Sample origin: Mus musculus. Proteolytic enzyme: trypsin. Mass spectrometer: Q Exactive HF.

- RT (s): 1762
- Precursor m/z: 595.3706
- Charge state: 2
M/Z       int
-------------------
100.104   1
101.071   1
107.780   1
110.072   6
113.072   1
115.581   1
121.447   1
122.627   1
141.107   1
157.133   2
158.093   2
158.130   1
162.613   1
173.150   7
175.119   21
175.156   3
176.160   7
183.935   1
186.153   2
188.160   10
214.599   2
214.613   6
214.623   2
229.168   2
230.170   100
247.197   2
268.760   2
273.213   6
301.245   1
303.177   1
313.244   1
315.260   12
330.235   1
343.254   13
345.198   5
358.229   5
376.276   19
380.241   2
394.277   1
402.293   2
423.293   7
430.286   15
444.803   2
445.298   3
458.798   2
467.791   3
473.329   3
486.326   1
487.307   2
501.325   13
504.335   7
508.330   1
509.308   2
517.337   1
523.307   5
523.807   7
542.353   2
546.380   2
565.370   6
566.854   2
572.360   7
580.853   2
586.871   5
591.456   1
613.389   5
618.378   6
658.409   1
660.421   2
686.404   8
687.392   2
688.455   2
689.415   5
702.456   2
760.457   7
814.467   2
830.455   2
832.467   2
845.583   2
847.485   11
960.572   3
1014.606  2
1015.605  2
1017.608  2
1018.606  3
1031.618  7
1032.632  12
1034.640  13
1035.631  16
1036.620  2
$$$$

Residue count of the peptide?
7 residues.

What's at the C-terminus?
It is lysine (K).

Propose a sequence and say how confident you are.
1. (+229.16)-LSAANQK(+229.16) [confident, 99%]

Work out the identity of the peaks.
376.276 is y(1)+, 504.335 is y(2)+, 618.378 is y(3)+, 689.415 is y(4)+, 760.457 is y(5)+, 847.485 is y(6)+, 343.254 is b(1)+, 430.286 is b(2)+, 501.325 is b(3)+, 572.360 is b(4)+, 686.404 is b(5)+, 814.467 is b(6)+, 486.326 is y(2)-H2O+, 487.307 is y(2)-NH3+, 830.455 is y(6)-NH3+, 315.260 is a(1)+, 402.293 is a(2)+, 473.329 is a(3)+, 658.409 is a(5)+, 101.071 is imm Q, 230.170 is cleaved tag

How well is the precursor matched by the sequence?
m/z (calc) = 595.3689; error = +2.9 ppm.

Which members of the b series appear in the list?
b1, b2, b3, b4, b5 and b6.

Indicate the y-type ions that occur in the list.
y1, y2, y3, y4, y5 and y6.

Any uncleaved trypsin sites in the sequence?
It has none.